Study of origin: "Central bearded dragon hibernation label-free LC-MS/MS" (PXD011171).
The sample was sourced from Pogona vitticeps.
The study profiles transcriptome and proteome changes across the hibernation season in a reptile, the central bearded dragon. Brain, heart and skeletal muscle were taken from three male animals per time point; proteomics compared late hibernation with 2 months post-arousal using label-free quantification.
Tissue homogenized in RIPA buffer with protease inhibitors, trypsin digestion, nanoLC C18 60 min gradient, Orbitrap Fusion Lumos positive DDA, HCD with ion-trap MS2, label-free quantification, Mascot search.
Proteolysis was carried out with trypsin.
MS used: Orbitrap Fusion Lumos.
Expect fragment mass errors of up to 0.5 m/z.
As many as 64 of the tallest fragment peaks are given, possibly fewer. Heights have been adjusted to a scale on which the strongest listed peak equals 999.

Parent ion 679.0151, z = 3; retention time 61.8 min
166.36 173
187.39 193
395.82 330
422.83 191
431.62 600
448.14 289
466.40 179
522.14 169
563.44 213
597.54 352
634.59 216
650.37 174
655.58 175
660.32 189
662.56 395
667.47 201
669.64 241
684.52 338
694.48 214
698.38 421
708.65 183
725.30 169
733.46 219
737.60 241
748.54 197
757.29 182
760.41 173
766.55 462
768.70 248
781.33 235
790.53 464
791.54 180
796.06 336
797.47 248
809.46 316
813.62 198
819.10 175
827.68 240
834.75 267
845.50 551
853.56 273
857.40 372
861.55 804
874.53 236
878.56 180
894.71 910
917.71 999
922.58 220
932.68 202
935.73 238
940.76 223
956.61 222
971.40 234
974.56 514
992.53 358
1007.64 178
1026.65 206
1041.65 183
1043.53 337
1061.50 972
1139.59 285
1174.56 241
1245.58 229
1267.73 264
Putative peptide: KHISPVQALSEFKAMDSF
Confidence: 0.99
Elemental formula: C92H143N23O27S
Monoisotopic mass: 2034.0244 Da
Precursor error: -0.5 ppm
Bonds covered: 11 of 17
Protein: Catenin alpha-2 (CTNNA2, A0ABM5GKL2)
Protein positions: 936-953
Measured neutral mass: 2034.023 Da
Marked peaks: y(1) 166.36, b(7)(2+) 395.82, b(8)(2+) 431.62, b(4) 466.40, b(5) 563.44, b(6) 662.56, b(12)(2+) 669.64, y(6) 698.38, b(13)(2+) 733.46, b(7) 790.53, b(7) iso1 791.54, b(15)(2+) 834.75, y(7) 845.50, b(8) 861.55, b(17)(2+) 935.73, b(9)-18 or y(8)-18 956.61, y(8) or b(9) 974.56, y(9) 1061.50, y(10) 1174.56, y(11) 1245.58